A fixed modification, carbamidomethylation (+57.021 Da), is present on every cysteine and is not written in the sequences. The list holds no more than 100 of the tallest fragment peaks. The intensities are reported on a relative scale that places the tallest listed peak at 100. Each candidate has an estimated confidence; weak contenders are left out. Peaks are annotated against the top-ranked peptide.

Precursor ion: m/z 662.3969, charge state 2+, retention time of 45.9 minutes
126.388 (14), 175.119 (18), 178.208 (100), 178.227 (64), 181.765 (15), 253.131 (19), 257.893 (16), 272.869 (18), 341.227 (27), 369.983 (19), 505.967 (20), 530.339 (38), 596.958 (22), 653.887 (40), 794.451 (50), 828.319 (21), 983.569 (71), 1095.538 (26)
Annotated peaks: [(175.119, "y1"), (341.227, "b3"), (530.339, "y3"), (653.887, "p-NH3++"), (794.451, "b7"), (983.569, "y7")]
Sequence: AIRPQIDLK[+114.0429]R (confidence 90%)
PTMs: a diglycine remnant of ubiquitin on K9 | Matched intensity: 41% | Cleavages seen: 3 of 9 | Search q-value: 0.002

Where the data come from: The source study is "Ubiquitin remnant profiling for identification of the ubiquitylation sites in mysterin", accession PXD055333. The biological material was derived from Homo sapiens. The sample: strain: HEK293T; material: cells; extract: K-ε-GG ubiquitin remnant peptide enrichment. The peptides result from digestion with trypsin. For these measurements the instrument was Orbitrap Fusion Lumos and fragmentation was done by HCD.